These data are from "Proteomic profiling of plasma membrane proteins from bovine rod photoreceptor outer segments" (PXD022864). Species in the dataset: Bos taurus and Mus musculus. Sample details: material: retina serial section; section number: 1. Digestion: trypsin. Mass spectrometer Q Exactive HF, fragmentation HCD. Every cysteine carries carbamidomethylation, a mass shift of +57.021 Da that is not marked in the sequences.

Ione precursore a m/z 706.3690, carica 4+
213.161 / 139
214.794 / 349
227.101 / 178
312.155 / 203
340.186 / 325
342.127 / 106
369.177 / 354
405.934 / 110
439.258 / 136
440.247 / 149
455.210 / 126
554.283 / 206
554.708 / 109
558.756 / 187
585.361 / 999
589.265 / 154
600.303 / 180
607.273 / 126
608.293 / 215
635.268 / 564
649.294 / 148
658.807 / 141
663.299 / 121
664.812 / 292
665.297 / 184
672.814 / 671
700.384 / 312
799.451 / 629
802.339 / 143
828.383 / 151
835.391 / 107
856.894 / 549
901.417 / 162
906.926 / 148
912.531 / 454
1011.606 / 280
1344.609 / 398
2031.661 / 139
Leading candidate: RDYVDH(ox)VSQVEPVDGVVLVDPELVK
Match confidence: more likely than not
Observed mass: 2821.447 Da
Ions assigned: VL internal at 213.161, EP internal at 227.101, PVD internal at 312.155, PEL internal at 340.186, DPE internal at 342.127, PVDG internal at 369.177, DPEL internal at 455.210, b9^2 at 558.756, y5 at 585.361, b10^2 at 608.293, b5 at 649.294, b11^2 at 672.814, y6 at 700.384, y7 at 799.451, b6 at 802.339, b14^2 at 828.383, b15^2 at 856.894, b7 at 901.417, y8 at 912.531, y9 at 1011.606, b11 at 1344.609